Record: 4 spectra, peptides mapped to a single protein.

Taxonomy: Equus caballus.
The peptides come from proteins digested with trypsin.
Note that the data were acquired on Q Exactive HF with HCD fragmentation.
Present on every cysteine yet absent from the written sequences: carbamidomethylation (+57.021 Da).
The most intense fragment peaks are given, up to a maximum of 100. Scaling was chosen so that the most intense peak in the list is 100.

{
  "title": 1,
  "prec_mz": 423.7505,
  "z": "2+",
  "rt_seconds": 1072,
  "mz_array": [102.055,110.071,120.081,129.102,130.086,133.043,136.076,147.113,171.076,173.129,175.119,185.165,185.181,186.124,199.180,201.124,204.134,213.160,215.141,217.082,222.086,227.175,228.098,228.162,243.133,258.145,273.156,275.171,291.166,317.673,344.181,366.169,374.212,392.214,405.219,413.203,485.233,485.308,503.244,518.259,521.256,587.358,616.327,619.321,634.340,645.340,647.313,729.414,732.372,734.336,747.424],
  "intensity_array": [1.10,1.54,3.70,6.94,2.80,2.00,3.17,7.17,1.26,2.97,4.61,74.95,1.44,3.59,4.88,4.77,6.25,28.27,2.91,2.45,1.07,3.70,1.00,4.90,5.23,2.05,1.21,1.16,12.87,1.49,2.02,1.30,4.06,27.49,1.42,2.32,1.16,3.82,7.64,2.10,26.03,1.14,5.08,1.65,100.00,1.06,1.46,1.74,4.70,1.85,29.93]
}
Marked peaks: 147.113 -> y1 +K, 204.134 -> y2 +G, 291.166 -> y3 +S, 392.214 -> y4 +T, 521.256 -> y5 +E, 634.340 -> y6 +L, 317.673 -> y6²⁺, 747.424 -> y7 +L, 374.212 -> y7²⁺, 213.160 -> b2 +VL, 129.102 -> y1-H2O, 130.086 -> y1-NH3, 186.124 -> y2-H2O, 273.156 -> y3-H2O, 503.244 -> y5-H2O, 616.327 -> y6-H2O, 729.414 -> y7-H2O, 185.165 -> a2, 199.180 -> LL-CO internal, 227.175 -> LL internal, 243.133 -> LE internal, 344.181 -> LET internal, 102.055 -> imm. E
Best candidate: VLLETSGK (99%)

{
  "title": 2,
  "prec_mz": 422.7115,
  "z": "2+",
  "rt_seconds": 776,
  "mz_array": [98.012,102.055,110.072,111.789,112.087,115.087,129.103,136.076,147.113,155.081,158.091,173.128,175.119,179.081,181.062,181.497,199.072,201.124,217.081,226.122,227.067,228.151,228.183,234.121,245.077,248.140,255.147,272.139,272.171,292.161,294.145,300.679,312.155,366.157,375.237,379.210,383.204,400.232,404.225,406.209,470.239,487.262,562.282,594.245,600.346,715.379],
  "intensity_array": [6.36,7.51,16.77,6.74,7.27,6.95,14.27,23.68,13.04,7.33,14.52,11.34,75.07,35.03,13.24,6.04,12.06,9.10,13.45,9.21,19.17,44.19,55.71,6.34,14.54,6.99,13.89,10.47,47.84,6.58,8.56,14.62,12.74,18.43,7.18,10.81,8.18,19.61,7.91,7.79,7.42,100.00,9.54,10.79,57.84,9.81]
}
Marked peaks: 175.119 -> y1 +R, 272.171 -> y2 +P, 400.232 -> y3 +Q, 487.262 -> y4 +S, 600.346 -> y5 +I, 300.679 -> y5²⁺, 715.379 -> y6 +D, 245.077 -> b2 +ED, 158.091 -> y1-NH3, 255.147 -> y2-NH3, 383.204 -> y3-NH3, 470.239 -> y4-NH3, 292.161 -> y5-NH3²⁺, 227.067 -> b2-H2O, 102.055 -> a1, 217.081 -> a2, 173.128 -> IS-CO internal, 201.124 -> IS internal, 112.087 -> imm. R-NH3
Best candidate: EDISQPR (99%)

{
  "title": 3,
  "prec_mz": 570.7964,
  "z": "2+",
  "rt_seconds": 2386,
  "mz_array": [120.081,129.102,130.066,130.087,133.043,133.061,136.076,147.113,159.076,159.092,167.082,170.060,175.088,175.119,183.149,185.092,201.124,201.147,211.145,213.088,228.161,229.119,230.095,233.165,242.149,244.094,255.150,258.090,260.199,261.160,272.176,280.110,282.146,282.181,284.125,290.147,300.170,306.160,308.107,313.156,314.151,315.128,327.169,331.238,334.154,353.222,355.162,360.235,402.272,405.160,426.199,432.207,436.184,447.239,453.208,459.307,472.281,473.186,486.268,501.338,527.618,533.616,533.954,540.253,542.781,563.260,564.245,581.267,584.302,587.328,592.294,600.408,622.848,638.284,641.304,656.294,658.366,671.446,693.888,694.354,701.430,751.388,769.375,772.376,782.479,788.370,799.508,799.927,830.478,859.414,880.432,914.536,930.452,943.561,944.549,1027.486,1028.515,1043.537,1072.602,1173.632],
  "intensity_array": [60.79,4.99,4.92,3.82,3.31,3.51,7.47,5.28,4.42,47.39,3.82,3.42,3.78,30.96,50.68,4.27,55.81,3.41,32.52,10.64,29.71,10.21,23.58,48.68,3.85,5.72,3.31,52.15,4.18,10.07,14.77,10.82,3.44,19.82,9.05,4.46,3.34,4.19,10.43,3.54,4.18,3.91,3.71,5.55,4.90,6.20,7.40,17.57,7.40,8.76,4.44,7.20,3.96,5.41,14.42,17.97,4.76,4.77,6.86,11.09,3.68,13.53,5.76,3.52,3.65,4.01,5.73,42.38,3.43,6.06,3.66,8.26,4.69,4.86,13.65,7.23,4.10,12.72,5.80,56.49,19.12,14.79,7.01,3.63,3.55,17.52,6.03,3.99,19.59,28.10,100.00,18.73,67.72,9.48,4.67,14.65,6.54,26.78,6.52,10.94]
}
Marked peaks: 175.119 -> y1 +R, 290.147 -> y2 +D, 453.208 -> y3 +Y, 581.267 -> y4 +Q, 694.354 -> y5 +I, 880.432 -> y6 +W, 261.160 -> b2 +LF, 447.239 -> b3 +W, 436.184 -> y3-NH3, 563.260 -> y4-H2O, 564.245 -> y4-NH3, 432.207 -> y6-NH3²⁺, 233.165 -> a2, 120.081 -> imm. F, 136.076 -> imm. Y, 159.092 -> imm. W
Best candidate: LFWIQYDR (99%)

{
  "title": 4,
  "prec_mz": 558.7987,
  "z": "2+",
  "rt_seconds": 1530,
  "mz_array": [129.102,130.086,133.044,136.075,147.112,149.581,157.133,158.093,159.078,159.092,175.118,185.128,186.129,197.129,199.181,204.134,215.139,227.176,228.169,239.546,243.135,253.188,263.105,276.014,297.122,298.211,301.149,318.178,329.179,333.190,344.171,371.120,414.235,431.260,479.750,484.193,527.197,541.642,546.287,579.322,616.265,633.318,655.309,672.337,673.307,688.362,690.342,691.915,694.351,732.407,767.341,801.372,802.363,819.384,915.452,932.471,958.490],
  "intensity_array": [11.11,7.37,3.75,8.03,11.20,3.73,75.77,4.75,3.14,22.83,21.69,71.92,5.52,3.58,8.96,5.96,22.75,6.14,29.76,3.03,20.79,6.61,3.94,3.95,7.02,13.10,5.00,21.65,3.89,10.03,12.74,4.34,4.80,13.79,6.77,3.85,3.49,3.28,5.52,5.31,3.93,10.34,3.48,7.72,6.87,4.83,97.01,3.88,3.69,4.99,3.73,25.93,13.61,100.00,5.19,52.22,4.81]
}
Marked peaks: 147.112 -> y1 +K, 204.134 -> y2 +G, 318.178 -> y3 +N, 431.260 -> y4 +L, 546.287 -> y5 +D, 633.318 -> y6 +S, 690.342 -> y7 +G, 819.384 -> y8 +E, 932.471 -> y9 +I, 185.128 -> b2 +AL, 298.211 -> b3 +I, 129.102 -> y1-H2O, 130.086 -> y1-NH3, 301.149 -> y3-NH3, 414.235 -> y4-NH3, 672.337 -> y7-H2O, 673.307 -> y7-NH3, 801.372 -> y8-H2O, 802.363 -> y8-NH3, 157.133 -> a2, 199.181 -> LI-CO internal, 215.139 -> IE-CO internal, 227.176 -> LI internal, 243.135 -> IE internal
Best candidate: ALIEGSDLNGK (99%)

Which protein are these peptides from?
Pro-epidermal growth factor (EGF, F7B762).

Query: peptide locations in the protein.
VLLETSGK (194-201), LFWIQYDR (214-221), ALIEGSDLNGK (577-587), EDISQPR (595-601).

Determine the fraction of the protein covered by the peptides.
They account for 34 of the protein's 1209 residues (3%).